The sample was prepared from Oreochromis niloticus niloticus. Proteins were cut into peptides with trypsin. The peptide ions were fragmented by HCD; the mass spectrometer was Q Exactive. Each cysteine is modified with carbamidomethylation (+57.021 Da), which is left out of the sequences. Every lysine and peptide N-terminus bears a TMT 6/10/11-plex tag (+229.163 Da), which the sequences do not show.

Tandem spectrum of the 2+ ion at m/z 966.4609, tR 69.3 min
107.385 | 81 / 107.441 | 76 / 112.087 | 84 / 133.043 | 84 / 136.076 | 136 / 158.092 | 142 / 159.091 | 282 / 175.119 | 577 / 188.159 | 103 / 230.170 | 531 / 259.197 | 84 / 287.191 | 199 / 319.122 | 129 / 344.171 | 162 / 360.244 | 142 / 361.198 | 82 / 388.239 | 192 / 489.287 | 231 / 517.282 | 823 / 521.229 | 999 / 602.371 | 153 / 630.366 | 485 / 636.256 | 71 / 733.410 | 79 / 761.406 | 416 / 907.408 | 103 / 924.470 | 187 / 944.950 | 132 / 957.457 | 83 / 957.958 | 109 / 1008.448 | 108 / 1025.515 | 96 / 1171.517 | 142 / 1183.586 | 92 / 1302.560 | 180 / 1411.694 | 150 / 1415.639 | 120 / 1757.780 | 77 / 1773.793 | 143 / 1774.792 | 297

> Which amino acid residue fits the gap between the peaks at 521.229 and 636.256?
Peak-to-peak difference 115.027; matches aspartate (D), residue mass 115.027.

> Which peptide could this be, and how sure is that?
* GTEIMYTGTIDCWR 99%

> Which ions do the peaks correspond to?
  112.09 R-NH3 immonium
  133.04 C(cam) immonium
  136.08 Y immonium
  158.09 y1-NH3
  159.09 W immonium
  175.12 y1
  230.17 intact tag
  259.20 a1
  287.19 b1
  344.17 y2-NH3
  360.24 a2
  361.20 y2
  388.24 b2
  489.29 a3
  517.28 b3
  521.23 y3
  602.37 a4
  630.37 b4
  636.26 y4
  733.41 a5
  761.41 b5
  907.41 y7
  924.47 b6
  957.46 prec-H2O 2+
  957.96 prec-NH3 2+
  1008.45 y8
  1025.52 b7
  1171.52 y9
  1183.59 b9
  1302.56 y10
  1411.69 b11
  1415.64 y11

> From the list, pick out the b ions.
b1, b2, b3, b4, b5, b6, b7, b9 and b11.

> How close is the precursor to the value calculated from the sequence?
Error in ppm: -2.5 (calculated m/z 966.4633).